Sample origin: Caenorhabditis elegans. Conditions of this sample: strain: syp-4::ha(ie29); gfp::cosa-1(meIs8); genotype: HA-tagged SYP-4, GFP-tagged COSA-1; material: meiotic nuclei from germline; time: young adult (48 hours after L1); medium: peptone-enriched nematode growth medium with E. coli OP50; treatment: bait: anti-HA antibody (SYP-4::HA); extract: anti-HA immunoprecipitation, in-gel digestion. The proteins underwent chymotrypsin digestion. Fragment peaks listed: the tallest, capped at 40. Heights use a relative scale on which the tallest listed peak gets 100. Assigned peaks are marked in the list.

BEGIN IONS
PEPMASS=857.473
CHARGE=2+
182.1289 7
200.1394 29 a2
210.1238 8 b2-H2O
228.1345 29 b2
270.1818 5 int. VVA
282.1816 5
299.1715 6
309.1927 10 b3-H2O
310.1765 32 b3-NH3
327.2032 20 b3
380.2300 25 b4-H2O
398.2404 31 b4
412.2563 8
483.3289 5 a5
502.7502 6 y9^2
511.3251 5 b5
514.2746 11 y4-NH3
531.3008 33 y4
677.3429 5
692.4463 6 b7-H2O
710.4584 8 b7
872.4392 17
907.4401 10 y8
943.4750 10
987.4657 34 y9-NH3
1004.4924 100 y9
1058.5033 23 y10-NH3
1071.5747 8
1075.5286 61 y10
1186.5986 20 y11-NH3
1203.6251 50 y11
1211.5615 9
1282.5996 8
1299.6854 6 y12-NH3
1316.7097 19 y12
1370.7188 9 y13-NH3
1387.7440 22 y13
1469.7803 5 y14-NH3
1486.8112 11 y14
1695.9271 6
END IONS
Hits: {"QVVAIKAPGFGDNRKN": "99%"}
Share of listed intensity explained: 88%; Cleavages seen: 8 of 15; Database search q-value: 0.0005; Measured neutral mass: 1712.931 Da; Cleavage: one end was not made by the enzyme; Residues the ladder does not order: Q1-V2, G9-D12, N13-N16